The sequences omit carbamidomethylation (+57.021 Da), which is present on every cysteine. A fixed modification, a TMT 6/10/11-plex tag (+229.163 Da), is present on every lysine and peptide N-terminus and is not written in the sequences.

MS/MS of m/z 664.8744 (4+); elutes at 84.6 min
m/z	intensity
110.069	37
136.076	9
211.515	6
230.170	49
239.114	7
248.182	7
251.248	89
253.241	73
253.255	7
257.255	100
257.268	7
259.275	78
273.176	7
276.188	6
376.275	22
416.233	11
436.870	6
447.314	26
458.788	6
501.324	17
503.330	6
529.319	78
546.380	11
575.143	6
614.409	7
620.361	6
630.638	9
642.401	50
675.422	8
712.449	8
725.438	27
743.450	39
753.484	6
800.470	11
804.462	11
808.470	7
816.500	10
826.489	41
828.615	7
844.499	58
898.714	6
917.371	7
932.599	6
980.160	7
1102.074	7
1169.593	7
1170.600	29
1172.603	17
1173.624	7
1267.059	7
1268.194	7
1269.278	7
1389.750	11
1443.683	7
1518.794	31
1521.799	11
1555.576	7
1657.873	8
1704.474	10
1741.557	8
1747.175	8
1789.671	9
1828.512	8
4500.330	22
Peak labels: {"y1 +K": 376.275, "y2 +A": 447.314, "y3 +V": 546.380, "y4 +E": 675.422, "y5 +E": 804.462, "b2 +EG": 416.233, "b3 +I": 529.319, "b4 +I": 642.401, "b5 +T": 743.450, "b6 +T": 844.499, "b5-18": 725.438, "b6-18": 826.489, "a3": 501.324, "a4": 614.409, "a6": 816.500, "Imm-H": 110.069, "whole tag": 230.170}
Candidate: EGIITTHEQEQKEEVAK (very high, 99%)
Modified residues: only the fixed ones | Molecular formula: C107[13C]12H197N26[15N]3O38 | Error: -0.1 ppm | Intensity explained: 41% | Cleavages seen: 10 of 16 | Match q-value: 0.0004

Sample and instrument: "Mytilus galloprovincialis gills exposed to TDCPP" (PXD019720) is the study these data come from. The sample under study is from Mytilus galloprovincialis. Sample details: run type: fraction series; material: gills; mixed conditions: control, solvent control (acetone) and TDCPP 10 µg/L at 7 and 28 days; extract: high pH reversed-phase peptide fraction; fraction: fraction 3. The digest was prepared with trypsin. Spectra were acquired on LTQ Orbitrap Elite.